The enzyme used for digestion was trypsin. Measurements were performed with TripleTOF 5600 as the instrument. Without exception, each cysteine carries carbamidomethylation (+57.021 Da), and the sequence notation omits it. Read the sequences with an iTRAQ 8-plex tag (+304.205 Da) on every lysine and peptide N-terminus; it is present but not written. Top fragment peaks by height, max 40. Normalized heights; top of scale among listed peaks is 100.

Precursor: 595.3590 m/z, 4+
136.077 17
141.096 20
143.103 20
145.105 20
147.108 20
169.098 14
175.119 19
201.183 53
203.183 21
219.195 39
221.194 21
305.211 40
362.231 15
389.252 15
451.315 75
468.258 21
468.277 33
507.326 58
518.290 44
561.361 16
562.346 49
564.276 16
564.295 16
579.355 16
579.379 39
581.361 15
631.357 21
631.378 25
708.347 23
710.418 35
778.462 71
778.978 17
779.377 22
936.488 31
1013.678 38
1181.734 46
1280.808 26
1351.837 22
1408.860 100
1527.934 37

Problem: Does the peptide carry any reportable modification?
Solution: The answer is no.

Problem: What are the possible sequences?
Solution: YLKPAVAGFLMQK, secure

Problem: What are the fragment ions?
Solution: immonium Y (136.08); PA internal (169.10); tag ion (305.21); y1 (451.32); b1 (468.28); b3++ (507.33); y2-H2O (561.36); y2-NH3 (562.35); y2 (579.38); b2 (581.36); y3 (710.42); b9++ (778.46); b3 (1013.68); b5 (1181.73); b6 (1280.81); b7 (1351.84); b8 (1408.86)

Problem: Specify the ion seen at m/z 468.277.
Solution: Ion b1 is the peak at m/z 468.277: the first residue (Y), charge 1+.

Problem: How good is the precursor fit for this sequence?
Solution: Referenced to the computed m/z of 595.3654, the error is -10.7 ppm.

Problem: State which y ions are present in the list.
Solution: y1, y2 and y3.